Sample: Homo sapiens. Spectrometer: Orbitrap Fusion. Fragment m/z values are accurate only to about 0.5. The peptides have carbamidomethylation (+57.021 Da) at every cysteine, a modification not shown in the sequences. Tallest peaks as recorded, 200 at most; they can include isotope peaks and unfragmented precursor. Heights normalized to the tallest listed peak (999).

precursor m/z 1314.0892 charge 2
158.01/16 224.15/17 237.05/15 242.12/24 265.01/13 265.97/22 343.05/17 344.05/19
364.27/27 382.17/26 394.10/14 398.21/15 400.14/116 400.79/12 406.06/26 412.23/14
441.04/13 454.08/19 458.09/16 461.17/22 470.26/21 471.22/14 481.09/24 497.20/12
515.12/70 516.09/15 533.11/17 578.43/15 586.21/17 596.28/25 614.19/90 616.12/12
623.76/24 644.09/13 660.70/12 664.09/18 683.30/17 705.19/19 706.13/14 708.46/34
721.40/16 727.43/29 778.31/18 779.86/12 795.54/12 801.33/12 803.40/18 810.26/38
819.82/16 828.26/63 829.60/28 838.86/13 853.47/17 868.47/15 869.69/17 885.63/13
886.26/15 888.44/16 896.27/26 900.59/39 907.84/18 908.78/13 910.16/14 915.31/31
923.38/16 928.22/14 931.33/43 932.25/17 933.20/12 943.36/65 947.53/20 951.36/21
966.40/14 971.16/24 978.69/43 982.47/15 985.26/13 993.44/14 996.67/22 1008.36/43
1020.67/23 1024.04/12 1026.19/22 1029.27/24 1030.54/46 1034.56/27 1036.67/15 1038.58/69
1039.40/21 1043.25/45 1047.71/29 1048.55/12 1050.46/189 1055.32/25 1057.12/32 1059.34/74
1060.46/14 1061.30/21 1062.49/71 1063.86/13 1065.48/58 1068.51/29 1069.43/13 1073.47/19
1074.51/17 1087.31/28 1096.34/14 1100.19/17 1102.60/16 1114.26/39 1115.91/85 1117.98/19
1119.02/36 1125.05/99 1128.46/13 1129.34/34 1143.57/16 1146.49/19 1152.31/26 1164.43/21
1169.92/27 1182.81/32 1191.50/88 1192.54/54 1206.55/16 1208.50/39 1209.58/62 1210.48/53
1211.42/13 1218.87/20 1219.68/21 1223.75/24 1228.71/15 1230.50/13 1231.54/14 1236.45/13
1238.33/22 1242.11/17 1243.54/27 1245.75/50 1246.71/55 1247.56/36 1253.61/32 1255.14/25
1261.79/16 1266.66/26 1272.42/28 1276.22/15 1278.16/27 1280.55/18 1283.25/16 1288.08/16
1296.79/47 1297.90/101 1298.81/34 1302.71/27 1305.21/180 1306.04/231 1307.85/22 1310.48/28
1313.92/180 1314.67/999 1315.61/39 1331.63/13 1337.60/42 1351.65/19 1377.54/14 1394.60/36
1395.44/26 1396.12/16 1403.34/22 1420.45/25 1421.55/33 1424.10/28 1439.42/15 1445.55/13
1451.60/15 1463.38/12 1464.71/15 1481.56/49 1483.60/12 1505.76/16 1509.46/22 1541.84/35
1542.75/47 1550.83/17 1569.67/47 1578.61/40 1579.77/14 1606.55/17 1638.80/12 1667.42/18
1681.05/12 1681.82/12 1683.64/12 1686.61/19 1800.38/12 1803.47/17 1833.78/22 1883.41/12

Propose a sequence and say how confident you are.
1) YTDGDQNHQSGSEK(+8)EDTIVDGTSK(+8): 0.99

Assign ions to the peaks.
a2 at 237.05 | y2 at 242.12 | b2 at 265.01 | y3 at 343.05 | y4 at 400.14 | y5-H2O at 497.20 | y5 at 515.12 | y5 13C at 516.09 | y6 at 614.19 | y7 at 727.43 | y8 at 828.26 | b8 at 931.33 | b8 13C at 932.25 | y9 at 943.36 | y19^2 at 1038.58 | b9 at 1059.34 | b9 13C at 1060.46 | y21-H2O^2 or y21-NH3^2 at 1115.91 | b10-H2O at 1128.46 | b10-NH3 at 1129.34 | y11-NH3 at 1191.50 | y11-NH3 13C at 1192.54 | y11 at 1208.50 | b12-H2O at 1272.42 | p-H2O^2 at 1305.21 | p-NH3^2 at 1306.04 | y12 at 1337.60 | y14 at 1481.56 | y17 at 1833.78

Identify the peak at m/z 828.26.
That peak, m/z 828.26, is y8: the last 8 residues (TIVDGTSK), charge 1+.